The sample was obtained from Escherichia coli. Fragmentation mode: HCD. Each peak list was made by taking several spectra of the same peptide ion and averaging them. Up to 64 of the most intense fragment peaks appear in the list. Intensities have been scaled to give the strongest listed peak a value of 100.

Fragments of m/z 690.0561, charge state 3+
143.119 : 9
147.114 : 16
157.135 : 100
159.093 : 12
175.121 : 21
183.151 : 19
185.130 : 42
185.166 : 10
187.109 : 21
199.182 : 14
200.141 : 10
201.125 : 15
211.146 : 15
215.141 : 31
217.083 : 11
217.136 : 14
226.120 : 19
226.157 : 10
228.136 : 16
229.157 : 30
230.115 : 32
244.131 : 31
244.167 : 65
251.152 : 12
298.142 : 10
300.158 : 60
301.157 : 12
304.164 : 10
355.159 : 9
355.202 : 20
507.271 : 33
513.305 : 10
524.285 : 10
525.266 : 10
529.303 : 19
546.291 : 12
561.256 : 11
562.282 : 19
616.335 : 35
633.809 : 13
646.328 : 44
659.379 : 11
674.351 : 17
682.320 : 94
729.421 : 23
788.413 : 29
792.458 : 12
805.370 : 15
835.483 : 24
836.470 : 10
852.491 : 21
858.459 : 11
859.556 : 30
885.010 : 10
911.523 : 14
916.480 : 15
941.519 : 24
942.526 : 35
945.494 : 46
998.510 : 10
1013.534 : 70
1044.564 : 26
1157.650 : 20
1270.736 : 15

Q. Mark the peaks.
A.
* 147.114 = y1 +K
* 244.167 = y2 +P
* 187.109 = y3++ +E
* 529.303 = y5 +GV
* 616.335 = y6 +S
* 729.421 = y7 +L
* 858.459 = y8 +E
* 945.494 = y9 +S
* 1044.564 = y10 +V
* 1157.650 = y11 +L
* 1270.736 = y12 +L
* 835.483 = y16++
* 885.010 = y17++ +V
* 942.526 = y18++ +D
* 185.130 = b2 +AI
* 300.158 = b3 +D
* 911.523 = b9
* 226.157 = y2-H2O
* 355.202 = y3-H2O
* 157.135 = a2
* 201.125 = LS internal
* 217.083 = SE internal
* 226.120 = SGV-H2O internal
* 244.131 = SGV internal
* 301.157 = b3 isotope

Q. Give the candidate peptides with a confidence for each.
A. AIDVN[Deamidated]GVKLLVSELSGVEPK, probability 99%

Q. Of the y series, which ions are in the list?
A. y1, y2, y3, y5, y6, y7, y8, y9, y10, y11, y12, y16, y17 and y18.

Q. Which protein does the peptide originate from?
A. Alanine--tRNA ligase (alaS, P00957), residues 765 to 784.

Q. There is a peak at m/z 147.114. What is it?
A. m/z 147.114 represents y1, namely the last residue (K), charge 1+.